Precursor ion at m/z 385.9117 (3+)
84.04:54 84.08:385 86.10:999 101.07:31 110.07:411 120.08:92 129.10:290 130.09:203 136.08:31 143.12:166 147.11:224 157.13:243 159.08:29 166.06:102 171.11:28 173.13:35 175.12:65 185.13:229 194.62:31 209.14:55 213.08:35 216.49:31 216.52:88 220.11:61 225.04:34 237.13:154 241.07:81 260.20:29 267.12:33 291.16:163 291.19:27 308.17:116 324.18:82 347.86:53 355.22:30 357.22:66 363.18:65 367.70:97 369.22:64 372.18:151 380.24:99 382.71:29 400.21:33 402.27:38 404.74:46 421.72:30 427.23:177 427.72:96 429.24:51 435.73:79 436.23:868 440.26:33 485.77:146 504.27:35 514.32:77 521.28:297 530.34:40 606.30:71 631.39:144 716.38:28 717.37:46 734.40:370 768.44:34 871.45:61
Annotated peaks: 147.11 [y1 +K]; 260.20 [y2 +I]; 402.27 [y4 +AA]; 530.34 [y5 +Q]; 514.32 [y9 2+]; 129.10 [y1-H2O]; 130.09 [y1-NH3]; 369.22 [b6-NH3 2+]; 404.74 [b7-NH3 2+]; 440.26 [b8-NH3 2+]; 380.24 [precursor-NH3 3+]; 84.04 [imm E-H2O]; 84.08 [imm K-NH3]; 86.10 [imm L/I]; 101.07 [imm Q]
Sequence: KVREIQAAIK
Confidence in the match: 99%
Competing matches: none
Mods: none
Molecular formula: C51H94N16O14
Calculated mass: 1154.7135 Da
Matched intensity: 32%
Backbone bonds with an ion: 5 of 9
Taxon: Mus musculus
Residues whose order the peaks leave open: V2-I5

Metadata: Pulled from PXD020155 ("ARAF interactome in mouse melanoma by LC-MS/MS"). Organism: Mus musculus. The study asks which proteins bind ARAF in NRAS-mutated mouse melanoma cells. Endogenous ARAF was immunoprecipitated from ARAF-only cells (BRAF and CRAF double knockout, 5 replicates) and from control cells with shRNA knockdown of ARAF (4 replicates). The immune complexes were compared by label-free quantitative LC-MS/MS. The sample: strain: NRAS-mutated mouse melanoma cells; material: cultured melanoma cells; medium: HAM F-12 with 10% fetal bovine serum; extract: anti-ARAF immunoprecipitation, on-bead tryptic digest. Digestion protease: trypsin. Fragmentation: HCD; instrument: Q Exactive HF-X.